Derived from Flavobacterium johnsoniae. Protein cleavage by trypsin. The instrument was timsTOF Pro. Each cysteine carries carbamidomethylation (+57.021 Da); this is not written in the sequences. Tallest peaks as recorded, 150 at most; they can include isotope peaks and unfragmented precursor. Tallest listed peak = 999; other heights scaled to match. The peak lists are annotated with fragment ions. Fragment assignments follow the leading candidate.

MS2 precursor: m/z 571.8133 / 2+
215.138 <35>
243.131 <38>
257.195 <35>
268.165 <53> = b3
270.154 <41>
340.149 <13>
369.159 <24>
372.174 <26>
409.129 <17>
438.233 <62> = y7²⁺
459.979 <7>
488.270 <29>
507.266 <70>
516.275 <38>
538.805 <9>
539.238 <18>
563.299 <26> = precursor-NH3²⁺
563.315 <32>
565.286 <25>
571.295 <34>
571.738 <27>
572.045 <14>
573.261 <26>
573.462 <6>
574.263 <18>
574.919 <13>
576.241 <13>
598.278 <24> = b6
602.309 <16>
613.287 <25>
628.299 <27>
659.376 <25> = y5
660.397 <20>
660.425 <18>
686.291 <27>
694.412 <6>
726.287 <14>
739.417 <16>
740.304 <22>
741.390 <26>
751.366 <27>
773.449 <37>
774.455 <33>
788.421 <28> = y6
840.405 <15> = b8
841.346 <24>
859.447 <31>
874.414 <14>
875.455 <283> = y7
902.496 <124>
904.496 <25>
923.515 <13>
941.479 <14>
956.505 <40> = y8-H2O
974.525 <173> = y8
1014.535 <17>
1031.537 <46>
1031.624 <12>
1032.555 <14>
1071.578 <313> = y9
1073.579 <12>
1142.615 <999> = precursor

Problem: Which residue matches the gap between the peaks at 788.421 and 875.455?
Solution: Subtraction gives 87.034, which matches the residue mass of serine (S) (87.032).

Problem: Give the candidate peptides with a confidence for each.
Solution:
1. APVSENELKR: confident

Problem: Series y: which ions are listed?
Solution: y5, y6, y7, y8 and y9.